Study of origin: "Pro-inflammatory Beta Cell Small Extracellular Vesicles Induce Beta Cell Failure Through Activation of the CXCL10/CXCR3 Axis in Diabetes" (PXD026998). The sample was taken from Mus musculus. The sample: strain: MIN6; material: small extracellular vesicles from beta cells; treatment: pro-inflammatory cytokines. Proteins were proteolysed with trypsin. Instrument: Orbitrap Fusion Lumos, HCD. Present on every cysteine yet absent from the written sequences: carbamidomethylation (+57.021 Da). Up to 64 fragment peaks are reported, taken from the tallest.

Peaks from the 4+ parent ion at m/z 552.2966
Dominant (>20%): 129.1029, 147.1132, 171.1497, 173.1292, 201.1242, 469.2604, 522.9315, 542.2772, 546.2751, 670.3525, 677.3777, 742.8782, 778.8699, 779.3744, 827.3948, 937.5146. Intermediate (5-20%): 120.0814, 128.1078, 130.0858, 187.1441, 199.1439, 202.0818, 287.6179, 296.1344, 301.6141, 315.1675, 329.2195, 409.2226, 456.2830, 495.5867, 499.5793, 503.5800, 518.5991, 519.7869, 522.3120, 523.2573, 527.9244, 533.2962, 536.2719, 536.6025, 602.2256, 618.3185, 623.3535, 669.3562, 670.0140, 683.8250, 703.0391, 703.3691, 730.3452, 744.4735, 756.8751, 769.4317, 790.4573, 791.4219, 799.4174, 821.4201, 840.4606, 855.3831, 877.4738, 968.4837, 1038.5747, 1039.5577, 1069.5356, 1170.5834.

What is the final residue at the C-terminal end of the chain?
Residue: lysine (K).

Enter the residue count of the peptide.
A total of 21 residues.

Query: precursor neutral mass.
Result 2205.157 Da; calc: (m/z − 1.00728) × 4.

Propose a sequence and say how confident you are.
VTLASHLPSDFTPAVHASLDK
Assignment confidence: confident, 99%

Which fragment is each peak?
147.1132 y1
533.2962 y5
670.3525 y6
769.4317 y7
840.4606 y8
937.5146 y9
469.2604 y9++
1038.5747 y10
519.7869 y10++
742.8782 y14++
495.5867 y14+++
799.4174 y15++
669.3562 y19+++
703.0391 y20+++
201.1242 b2
129.1029 y1-H2O
130.0858 y1-NH3
173.1292 a2
296.1344 int(ASH)
409.2226 int(LASH)
120.0814 imm(F)
703.3691 y20+++ iso1

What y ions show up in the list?
y1, y5, y6, y7, y8, y9, y10, y14, y15, y19 and y20.

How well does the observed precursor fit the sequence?
Error in ppm: +6.5 (calculated m/z 552.2930).

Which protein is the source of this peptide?
Hemoglobin subunit alpha (HBA, P01966, Bos taurus), residues 108 to 128.

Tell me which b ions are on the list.
b2.